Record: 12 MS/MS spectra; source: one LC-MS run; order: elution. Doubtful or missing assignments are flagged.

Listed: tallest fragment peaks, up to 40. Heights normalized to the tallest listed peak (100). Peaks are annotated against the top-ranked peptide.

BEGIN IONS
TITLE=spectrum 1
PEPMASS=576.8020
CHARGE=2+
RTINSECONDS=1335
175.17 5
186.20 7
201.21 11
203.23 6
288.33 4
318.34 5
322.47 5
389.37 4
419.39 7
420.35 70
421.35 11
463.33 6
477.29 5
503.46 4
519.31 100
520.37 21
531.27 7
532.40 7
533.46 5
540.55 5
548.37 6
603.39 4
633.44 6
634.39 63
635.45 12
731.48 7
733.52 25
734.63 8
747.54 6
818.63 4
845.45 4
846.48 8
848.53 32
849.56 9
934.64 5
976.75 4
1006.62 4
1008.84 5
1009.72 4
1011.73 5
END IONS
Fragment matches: {"175.17": "y1", "519.31": "y4", "733.52": "y6", "420.35": "b1", "747.54": "b4", "818.63": "b5", "634.39": "y5 or b3", "421.35": "b1 M+1", "520.37": "y4 M+1", "734.63": "y6 M+1"}
ID: [iTRAQ8plex]-DVDLAC[Carbamidomethyl]R
Posterior probability: 0.50
Alternative assignments: [iTRAQ8plex]-DVDIAC[Carbamidomethyl]R (0.50)
Precursor neutral mass: 1151.589 Da

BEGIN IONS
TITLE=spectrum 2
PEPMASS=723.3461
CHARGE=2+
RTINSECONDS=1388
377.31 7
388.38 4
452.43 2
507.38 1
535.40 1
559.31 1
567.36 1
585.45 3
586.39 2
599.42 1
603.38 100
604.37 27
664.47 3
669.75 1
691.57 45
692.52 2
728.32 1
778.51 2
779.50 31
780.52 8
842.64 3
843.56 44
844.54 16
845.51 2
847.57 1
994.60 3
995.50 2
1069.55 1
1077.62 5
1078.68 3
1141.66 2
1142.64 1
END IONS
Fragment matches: {"377.31": "y3", "603.38": "y5", "994.60": "y8", "452.43": "b1", "599.42": "b2", "843.56": "b4", "585.45": "y5-H2O", "604.37": "y5 M+1", "844.54": "b4 M+1", "995.50": "y8 M+1"}
ID: [iTRAQ8plex]-M[Oxidation]FEDPETTR
Posterior probability: 0.99
Alternative assignments: none close
Precursor mass error: -2.4 ppm | Bond coverage: 4 of 8 | Precursor neutral mass: 1444.678 Da

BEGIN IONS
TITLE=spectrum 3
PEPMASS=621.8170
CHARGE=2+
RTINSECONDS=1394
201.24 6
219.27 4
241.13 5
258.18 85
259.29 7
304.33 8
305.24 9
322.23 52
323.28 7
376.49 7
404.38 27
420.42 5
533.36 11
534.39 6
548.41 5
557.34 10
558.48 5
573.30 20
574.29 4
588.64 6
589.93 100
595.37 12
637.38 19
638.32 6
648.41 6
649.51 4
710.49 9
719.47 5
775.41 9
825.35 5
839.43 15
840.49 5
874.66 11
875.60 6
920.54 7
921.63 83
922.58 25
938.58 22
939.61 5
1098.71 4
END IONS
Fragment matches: {"322.23": "y2", "637.38": "y5", "839.43": "y7", "404.38": "b1", "719.47": "b4", "921.63": "b6", "304.33": "y2-H2O", "305.24": "y2-NH3", "376.49": "a1", "638.32": "y5 M+1", "840.49": "y7 M+1", "922.58": "b6 M+1"}
ID: [iTRAQ8plex]-VSDLSDM[Oxidation]R
Posterior probability: 0.99
Alternative assignments: none close
Precursor mass error: -2.7 ppm | Bond coverage: 4 of 7 | From protein: RB1-inducible coiled-coil protein 1 (Rb1cc1, D3ZHK4) | Protein positions: 1046-1053 | Precursor neutral mass: 1241.619 Da

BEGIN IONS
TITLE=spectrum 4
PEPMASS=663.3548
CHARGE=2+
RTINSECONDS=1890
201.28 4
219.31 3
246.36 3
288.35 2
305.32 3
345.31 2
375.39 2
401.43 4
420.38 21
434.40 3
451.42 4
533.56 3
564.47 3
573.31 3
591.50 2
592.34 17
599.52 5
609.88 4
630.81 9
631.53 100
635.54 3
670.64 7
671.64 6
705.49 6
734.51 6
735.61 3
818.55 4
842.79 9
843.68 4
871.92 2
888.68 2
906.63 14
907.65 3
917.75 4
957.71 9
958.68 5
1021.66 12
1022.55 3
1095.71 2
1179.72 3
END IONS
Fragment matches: {"734.51": "y6", "906.63": "y8", "420.38": "b1", "592.34": "b3", "705.49": "b4", "818.55": "b5", "917.75": "b6", "305.32": "y2-NH3", "888.68": "y8-H2O", "564.47": "a3", "735.61": "y6 M+1", "907.65": "y8 M+1"}
ID: [iTRAQ8plex]-DGDLIVSM[Oxidation]R
Posterior probability: 0.99
Alternative assignments: none close
Precursor mass error: -1.0 ppm | Bond coverage: 5 of 8 | From protein: Histone-lysine N-methyltransferase SETDB1 (Setdb1, D4A081) | Protein positions: 215-223 | Precursor neutral mass: 1324.695 Da

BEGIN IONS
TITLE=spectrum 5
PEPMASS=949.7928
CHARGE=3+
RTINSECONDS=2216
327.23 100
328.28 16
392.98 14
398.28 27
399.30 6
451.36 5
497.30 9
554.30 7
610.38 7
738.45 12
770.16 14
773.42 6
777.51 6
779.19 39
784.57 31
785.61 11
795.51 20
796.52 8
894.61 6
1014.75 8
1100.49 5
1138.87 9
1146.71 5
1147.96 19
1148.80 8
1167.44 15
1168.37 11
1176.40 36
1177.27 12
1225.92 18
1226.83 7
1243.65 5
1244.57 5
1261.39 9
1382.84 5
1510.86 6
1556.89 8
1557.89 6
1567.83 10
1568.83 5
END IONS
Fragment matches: {"784.57": "y6", "392.98": "y6++", "1243.65": "y11", "1556.89": "y14", "779.19": "y14++", "1147.96": "y23++", "1176.40": "y24++", "1225.92": "y25++", "1261.39": "y26++", "327.23": "b4", "398.28": "b5", "497.30": "b6", "554.30": "b7", "738.45": "b18++", "1138.87": "y23-H2O++", "1167.44": "y24-H2O++ or y24-NH3++", "399.30": "b5 M+1", "785.61": "y6 M+1", "1244.57": "y11 M+1", "1557.89": "y14 M+1"}
ID: [Acetyl]-AAAAAVGPGLGSGPGDSPEGSEADAPERRR
Posterior probability: 0.90
Alternative assignments: none close
Precursor mass error: +0.8 ppm | Bond coverage: 8 of 29 | Precursor neutral mass: 2846.357 Da

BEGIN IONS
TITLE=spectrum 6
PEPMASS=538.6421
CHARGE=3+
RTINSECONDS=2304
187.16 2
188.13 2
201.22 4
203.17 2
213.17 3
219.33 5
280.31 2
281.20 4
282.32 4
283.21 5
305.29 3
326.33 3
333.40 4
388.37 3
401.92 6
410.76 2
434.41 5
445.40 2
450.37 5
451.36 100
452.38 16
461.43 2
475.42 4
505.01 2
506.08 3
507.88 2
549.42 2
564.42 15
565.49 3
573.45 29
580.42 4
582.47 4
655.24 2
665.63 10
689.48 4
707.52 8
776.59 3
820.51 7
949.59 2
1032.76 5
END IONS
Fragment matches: {"451.36": "y1", "564.42": "y2", "665.63": "y3", "333.40": "y3++", "505.01": "y6++", "549.42": "b2", "707.52": "b4", "820.51": "b5", "949.59": "b6", "475.42": "b6++", "776.59": "y4-H2O", "689.48": "b4-H2O", "573.45": "b8-H2O++", "452.38": "y1 M+1", "565.49": "y2 M+1"}
ID: [iTRAQ8plex]-EDGTLETLK[iTRAQ8plex]
Posterior probability: 0.99
Alternative assignments: none close
Precursor mass error: -5.5 ppm | Bond coverage: 7 of 8 | Precursor neutral mass: 1612.904 Da

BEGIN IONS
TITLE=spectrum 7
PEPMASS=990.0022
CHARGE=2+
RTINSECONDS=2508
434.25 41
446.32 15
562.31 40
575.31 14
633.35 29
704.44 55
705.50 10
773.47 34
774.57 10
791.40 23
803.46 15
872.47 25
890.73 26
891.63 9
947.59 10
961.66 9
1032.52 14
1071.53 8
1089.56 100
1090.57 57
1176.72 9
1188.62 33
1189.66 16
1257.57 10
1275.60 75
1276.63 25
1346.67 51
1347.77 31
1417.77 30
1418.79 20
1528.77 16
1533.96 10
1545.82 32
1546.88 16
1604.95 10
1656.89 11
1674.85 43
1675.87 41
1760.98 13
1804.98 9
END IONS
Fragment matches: {"446.32": "y4", "575.31": "y5", "803.46": "y7", "1032.52": "y9", "1089.56": "y10", "1188.62": "y11", "1275.60": "y12", "1346.67": "y13", "1417.77": "y14", "1545.82": "y15", "434.25": "b1", "562.31": "b2", "633.35": "b3", "791.40": "b5", "947.59": "b7", "1176.72": "b9", "1533.96": "b12", "1604.95": "b13", "1804.98": "b15", "1071.53": "y10-H2O", "1528.77": "y15-NH3", "872.47": "b6-H2O", "704.44": "b4 or y6", "773.47": "b5-H2O or y15++", "1257.57": "y12-H2O or b10-H2O", "1090.57": "y10 M+1", "1189.66": "y11 M+1", "1276.63": "y12 M+1", "1347.77": "y13 M+1", "1418.79": "y14 M+1", "1546.88": "y15 M+1"}
ID: [iTRAQ8plex]-EQAASVGTQVEEAAER
Posterior probability: 0.99
Alternative assignments: none close
Precursor mass error: -0.6 ppm | Bond coverage: 12 of 15 | From protein: E3 ubiquitin-protein ligase TRIM56 (Trim56, A6J044) | Protein positions: 246-261 | Precursor neutral mass: 1977.990 Da

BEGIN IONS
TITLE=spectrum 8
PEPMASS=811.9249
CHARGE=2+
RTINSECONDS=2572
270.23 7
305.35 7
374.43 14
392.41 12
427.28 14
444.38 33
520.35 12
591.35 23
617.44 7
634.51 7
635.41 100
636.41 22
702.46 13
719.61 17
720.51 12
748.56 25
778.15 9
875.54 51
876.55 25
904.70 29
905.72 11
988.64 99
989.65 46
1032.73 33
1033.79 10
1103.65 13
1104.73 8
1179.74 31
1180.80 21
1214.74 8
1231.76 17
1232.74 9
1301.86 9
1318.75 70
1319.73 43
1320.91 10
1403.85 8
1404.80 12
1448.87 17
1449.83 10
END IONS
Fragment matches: {"444.38": "y4", "591.35": "y5", "719.61": "y6", "875.54": "y8", "988.64": "y9", "1103.65": "y10", "1231.76": "y11", "392.41": "b1", "520.35": "b2", "635.41": "b3", "748.56": "b4", "904.70": "b6", "1032.73": "b7", "1179.74": "b8", "1448.87": "b11", "427.28": "y4-NH3", "702.46": "y6-NH3", "1214.74": "y11-NH3", "617.44": "b3-H2O", "636.41": "b3 M+1", "876.55": "y8 M+1", "905.72": "b6 M+1", "989.65": "y9 M+1", "1033.79": "b7 M+1", "1104.73": "y10 M+1", "1180.80": "b8 M+1", "1232.74": "y11 M+1", "1449.83": "b11 M+1"}
ID: [iTRAQ8plex]-SQDLGVQFPGDR
Posterior probability: 0.99
Alternative assignments: none close
Precursor mass error: -0.9 ppm | Bond coverage: 8 of 11 | From protein: Protein capicua homolog (Cic, A0A8I6APH0) | Protein positions: 224-235 | Precursor neutral mass: 1621.835 Da

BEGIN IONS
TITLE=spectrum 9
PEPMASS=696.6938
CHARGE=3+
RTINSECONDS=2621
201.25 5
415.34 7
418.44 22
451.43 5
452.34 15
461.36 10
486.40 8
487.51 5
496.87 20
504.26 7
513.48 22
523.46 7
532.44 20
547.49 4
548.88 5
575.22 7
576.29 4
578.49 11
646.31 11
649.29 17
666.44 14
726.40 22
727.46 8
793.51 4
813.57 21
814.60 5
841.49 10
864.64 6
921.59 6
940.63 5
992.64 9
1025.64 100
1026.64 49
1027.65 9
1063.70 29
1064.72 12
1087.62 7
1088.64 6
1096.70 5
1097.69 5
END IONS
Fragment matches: {"813.57": "y7", "1025.64": "y9", "513.48": "y9++", "1096.70": "y10", "548.88": "y10++", "418.44": "b1", "578.49": "b2", "793.51": "b5", "864.64": "b6", "921.59": "b7", "461.36": "b7++", "992.64": "b8", "496.87": "b8++", "1063.70": "b9", "532.44": "b9++", "523.46": "b9-H2O++", "814.60": "y7 M+1", "1026.64": "y9 M+1", "1064.72": "b9 M+1"}
ID: [iTRAQ8plex]-LC[Carbamidomethyl]ASGAGAAPDPAVEEIR
Posterior probability: 0.99
Alternative assignments: none close
Precursor mass error: -1.4 ppm | Bond coverage: 8 of 17 | From protein: Cytosolic Fe-S cluster assembly factor NUBP1 (Nubp1, Q5I0L4) | Protein positions: 30-47 | Precursor neutral mass: 2087.060 Da

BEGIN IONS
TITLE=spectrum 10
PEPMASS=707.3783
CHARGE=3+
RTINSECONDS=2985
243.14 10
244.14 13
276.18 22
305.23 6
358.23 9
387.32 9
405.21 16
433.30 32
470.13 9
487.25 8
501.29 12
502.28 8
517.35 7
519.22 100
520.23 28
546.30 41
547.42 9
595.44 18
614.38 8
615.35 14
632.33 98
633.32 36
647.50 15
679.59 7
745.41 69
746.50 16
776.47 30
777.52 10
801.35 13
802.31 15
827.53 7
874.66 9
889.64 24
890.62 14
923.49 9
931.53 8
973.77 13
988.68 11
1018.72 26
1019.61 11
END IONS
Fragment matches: {"276.18": "y2", "405.21": "y3", "519.22": "y4", "632.33": "y5", "745.41": "y6", "931.53": "y8", "433.30": "b1", "546.30": "b2", "647.50": "b3", "776.47": "b4", "889.64": "b5", "1018.72": "b6", "595.44": "b8++", "801.35": "b12++", "973.77": "b15++", "501.29": "y4-H2O", "614.38": "y5-H2O", "679.59": "b10-H2O++", "520.23": "y4 M+1", "547.42": "b2 M+1", "633.32": "y5 M+1", "746.50": "y6 M+1", "777.52": "b4 M+1", "890.62": "b5 M+1", "1019.61": "b6 M+1"}
ID: [iTRAQ8plex]-QITELENGGEILNETR
Posterior probability: 0.99
Alternative assignments: none close
Precursor mass error: +3.2 ppm | Bond coverage: 13 of 15 | Precursor neutral mass: 2119.113 Da

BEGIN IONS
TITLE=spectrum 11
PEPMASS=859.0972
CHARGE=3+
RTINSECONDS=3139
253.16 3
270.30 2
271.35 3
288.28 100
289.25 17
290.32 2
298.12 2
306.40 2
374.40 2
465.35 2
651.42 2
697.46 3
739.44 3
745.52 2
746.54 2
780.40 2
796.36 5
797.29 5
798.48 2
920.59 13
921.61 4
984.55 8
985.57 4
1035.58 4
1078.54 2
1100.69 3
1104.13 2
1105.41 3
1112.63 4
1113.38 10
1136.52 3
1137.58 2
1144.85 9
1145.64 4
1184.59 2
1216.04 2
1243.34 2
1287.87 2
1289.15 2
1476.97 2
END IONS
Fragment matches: {"288.28": "y2", "984.55": "y8", "465.35": "b1", "920.59": "b5", "1035.58": "b6", "1476.97": "b10", "796.36": "b11++", "1144.85": "b17++", "270.30": "y2-H2O", "921.61": "b5 M+1", "985.57": "y8 M+1"}
ID: [iTRAQ8plex]-C[Carbamidomethyl]SVIRDSLLQDGEFTM[Oxidation]DLR
Posterior probability: 0.90
Alternative assignments: none close
Precursor mass error: -1.1 ppm | Bond coverage: 6 of 18 | From protein: Profilin-1 (Pfn1, P62963) | Protein positions: 71-89 | Precursor neutral mass: 2574.270 Da

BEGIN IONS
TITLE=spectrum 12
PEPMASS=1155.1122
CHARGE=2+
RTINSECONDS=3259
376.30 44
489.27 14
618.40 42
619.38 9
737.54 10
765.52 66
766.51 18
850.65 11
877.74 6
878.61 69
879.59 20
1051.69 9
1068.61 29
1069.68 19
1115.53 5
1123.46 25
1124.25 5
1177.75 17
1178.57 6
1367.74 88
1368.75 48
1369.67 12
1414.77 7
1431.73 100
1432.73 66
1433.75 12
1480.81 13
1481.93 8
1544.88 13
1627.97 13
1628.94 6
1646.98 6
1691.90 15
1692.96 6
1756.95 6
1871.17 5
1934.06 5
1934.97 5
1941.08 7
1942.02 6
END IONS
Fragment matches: {"1431.73": "y12", "1544.88": "y13", "1691.90": "y14", "1934.06": "y16", "376.30": "b1", "489.27": "b2", "618.40": "b3", "765.52": "b4", "878.61": "b5", "1177.75": "b8", "1115.53": "y9-NH3", "1414.77": "y12-NH3", "1627.97": "b12-H2O", "1871.17": "b14-H2O", "737.54": "a4", "850.65": "a5", "619.38": "b3 M+1", "766.51": "b4 M+1", "879.59": "b5 M+1", "1178.57": "b8 M+1", "1432.73": "y12 M+1", "1692.96": "y14 M+1", "1934.97": "y16 M+1"}
ID: [iTRAQ8plex]-ALEFIPSDQQVINEM[Oxidation]VR
Posterior probability: 0.90
Alternative assignments: none close
Precursor mass error: +2.5 ppm | Bond coverage: 6 of 16 | From protein: Pumilio homolog 1 (Pum1, A6ISP6) | Protein positions: 942-958 | Precursor neutral mass: 2308.210 Da

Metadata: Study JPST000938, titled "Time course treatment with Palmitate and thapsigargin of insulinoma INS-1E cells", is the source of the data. The material is from Rattus rattus. Experimental condition: material: INS-1E insulinoma cells; strain: INS-1E. Proteins were digested with trypsin. Instrument: LTQ Orbitrap Velos, CID. Fragment m/z values are accurate only to about 0.5.